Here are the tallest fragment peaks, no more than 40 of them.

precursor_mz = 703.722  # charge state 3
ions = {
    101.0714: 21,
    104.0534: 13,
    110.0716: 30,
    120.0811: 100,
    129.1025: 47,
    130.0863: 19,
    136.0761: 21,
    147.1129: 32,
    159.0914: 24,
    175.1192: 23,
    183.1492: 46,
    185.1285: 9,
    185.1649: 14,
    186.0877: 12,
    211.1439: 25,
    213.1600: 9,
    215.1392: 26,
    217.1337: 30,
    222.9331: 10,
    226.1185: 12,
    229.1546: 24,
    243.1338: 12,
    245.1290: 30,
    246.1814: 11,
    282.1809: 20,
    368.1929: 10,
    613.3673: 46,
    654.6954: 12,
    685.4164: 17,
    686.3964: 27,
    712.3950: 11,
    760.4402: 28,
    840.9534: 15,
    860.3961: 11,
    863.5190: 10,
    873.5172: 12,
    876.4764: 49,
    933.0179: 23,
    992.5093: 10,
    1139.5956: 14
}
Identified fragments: 101.0714 (Imm-Q), 110.0716 (Imm-H), 120.0811 (Imm-F), 129.1025 (y1-18), 130.0863 (y1-17), 147.1129 (y1), 183.1492 (internal PI-28), 185.1285 (internal IA), 211.1439 (internal PI), 217.1337 (a2), 229.1546 (y2-17), 245.1290 (b2), 246.1814 (y2), 282.1809 (internal PIA), 368.1929 (internal PAAQ), 613.3673 (y6), 654.6954 (y18^3), 760.4402 (y7), 840.9534 (y15^2), 873.5172 (y8), 876.4764 (y16^2), 933.0179 (y17^2)
Top candidate: FPIAAQVDKEHLFPAAQVK
Certainty: 0.90
PTMs: none | Elemental formula: C99H153N25O26 | Monoisotopic mass: 2108.1419 Da | Explained intensity: 70% | Cleavages seen: 9 of 18 | From protein: Short-chain specific acyl-CoA dehydrogenase, mitochondrial (ACADS, P16219) | Residues the ladder does not order: A5-H11, P14-Q17

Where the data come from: Derived from Homo sapiens. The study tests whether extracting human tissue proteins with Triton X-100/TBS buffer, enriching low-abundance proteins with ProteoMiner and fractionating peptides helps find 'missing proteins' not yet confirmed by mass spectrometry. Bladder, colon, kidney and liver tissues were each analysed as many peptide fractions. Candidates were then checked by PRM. Sample details: material: liver tissue; method: LC-MS/MS, Q Exactive HF. Fragmentation was done with HCD.